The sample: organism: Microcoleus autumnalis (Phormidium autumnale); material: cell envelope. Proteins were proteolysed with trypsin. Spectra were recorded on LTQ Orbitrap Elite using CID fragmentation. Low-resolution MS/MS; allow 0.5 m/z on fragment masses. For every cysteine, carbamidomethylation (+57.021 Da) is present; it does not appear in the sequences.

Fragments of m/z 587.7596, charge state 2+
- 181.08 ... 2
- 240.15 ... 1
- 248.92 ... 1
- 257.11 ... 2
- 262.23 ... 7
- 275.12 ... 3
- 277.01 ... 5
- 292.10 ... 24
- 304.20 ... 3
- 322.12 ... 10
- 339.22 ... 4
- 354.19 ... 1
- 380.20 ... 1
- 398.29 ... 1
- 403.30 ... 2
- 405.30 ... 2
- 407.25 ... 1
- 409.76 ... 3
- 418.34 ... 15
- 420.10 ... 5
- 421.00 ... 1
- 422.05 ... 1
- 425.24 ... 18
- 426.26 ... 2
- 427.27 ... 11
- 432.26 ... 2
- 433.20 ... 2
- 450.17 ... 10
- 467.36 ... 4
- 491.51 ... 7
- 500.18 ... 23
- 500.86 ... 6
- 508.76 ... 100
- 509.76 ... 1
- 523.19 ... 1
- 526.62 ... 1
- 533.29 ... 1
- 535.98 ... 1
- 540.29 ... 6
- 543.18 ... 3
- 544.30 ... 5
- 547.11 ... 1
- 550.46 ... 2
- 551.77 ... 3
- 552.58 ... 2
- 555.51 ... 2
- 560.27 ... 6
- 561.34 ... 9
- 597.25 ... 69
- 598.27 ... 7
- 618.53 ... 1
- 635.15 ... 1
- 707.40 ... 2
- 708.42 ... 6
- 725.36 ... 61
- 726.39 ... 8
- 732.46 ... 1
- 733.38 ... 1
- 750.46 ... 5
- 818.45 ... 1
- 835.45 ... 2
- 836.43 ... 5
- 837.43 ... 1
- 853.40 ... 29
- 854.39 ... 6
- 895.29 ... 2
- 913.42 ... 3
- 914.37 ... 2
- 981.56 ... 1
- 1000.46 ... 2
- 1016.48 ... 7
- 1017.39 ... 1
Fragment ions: y2 = 262.23 | b3-H2O = 304.20 | b3 = 322.12 | y7-H2O²⁺ = 418.34 | y3 = 425.24 | y3 iso1 = 426.26 | y7²⁺ = 427.27 | b4 = 450.17 | y8²⁺ = 508.76 | y4 = 540.29 | y9²⁺ = 544.30 | b5-H2O = 560.27 | b5-NH3 = 561.34 | y5 = 597.25 | y5 iso1 = 598.27 | y6-H2O = 707.40 | y6-NH3 = 708.42 | y6 = 725.36 | y6 iso1 = 726.39 | b7 = 750.46 | y7-H2O = 835.45 | y7-NH3 = 836.43 | y7-NH3 iso1 = 837.43 | y7 = 853.40 | y7 iso1 = 854.39 | b8 = 913.42 | b8 iso1 = 914.37 | b9 = 1000.46 | y8 = 1016.48 | y8 iso1 = 1017.39
Candidates, best first:
* SAYQQGDYSR [almost certain]
Chemical formula: C49H71N15O19
Monoisotopic mass: 1173.5051 Da
Precursor error: -0.4 ppm
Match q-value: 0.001
Observed mass: 1173.505 Da
Order not shown by the fragments: none